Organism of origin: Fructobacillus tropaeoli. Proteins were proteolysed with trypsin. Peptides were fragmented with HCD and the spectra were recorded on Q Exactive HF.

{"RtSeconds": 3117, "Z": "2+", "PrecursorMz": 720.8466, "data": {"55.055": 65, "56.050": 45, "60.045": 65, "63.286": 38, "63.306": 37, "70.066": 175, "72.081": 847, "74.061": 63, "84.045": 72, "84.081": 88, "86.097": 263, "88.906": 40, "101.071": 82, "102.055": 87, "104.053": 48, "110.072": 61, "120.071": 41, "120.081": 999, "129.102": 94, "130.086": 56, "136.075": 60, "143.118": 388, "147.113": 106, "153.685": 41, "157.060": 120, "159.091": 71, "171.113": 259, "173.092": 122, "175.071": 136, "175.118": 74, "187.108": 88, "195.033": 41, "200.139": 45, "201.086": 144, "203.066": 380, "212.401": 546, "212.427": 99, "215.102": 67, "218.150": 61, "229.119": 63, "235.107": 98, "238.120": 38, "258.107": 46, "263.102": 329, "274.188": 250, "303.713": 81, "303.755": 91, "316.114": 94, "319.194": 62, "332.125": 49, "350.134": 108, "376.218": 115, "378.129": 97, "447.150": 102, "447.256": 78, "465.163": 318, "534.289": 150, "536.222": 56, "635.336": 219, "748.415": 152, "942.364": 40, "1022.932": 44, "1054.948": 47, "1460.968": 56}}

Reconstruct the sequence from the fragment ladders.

The uncharged mass of the precursor at m/z 720.8466 (2+) is 1439.679 Da.

The y series goes from the C-terminus, and its starting value is water plus a proton (19.018):
y1 147.113: +128.095 = K
y2 218.150: +71.037 = A
y3 319.194: +101.044 = T
y4 376.218: +57.024 = G
y5 447.256: +71.038 = A
y6 534.289: +87.033 = S
y7 635.336: +101.047 = T
y8 748.415: +113.079 = L/I
Taking the last y ion from MH+ leaves 692.27 = residues not identified by this step

Reading from the N-terminal end, the b series starts at a proton (1.007):
b2 203.066: +202.059 = a gap, perhaps A + M, or C + V, or D + S
b3 350.134: +147.068 = F
b4 465.163: +115.029 = D

Given the precursor mass, the b ion at 465.163 and the y ion at 748.415 break bonds that are 228.12 apart: a gap, perhaps D + L/I, or E + V

From these steps alone: <202.059>FD<228.12>LTSAGTAK. Any L could be I.

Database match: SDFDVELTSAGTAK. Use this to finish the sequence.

Gap 202.059 -> SD (202.059)
Gap 228.12 -> VE (228.111)
Calculated mass 1439.678 Da; observed 1439.679 Da.

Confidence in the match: 0.99
Annotation:
60.045 a1
72.081 imm V
74.061 imm T
84.045 imm E-H2O
84.081 imm K-NH3
86.097 imm L/I
102.055 imm E
120.081 imm F
129.102 y1-H2O
130.086 y1-NH3
147.113 y1
173.092 internal TA
175.071 a2
187.108 internal DV-CO
200.139 y2-H2O
203.066 b2
215.102 internal DV
218.150 y2
229.119 internal VE
235.107 internal DF-CO
263.102 internal DF
319.194 y3
332.125 b3-H2O
350.134 b3
376.218 y4
378.129 internal DFD
447.150 b4-H2O
447.256 y5
465.163 b4
534.289 y6
635.336 y7
748.415 y8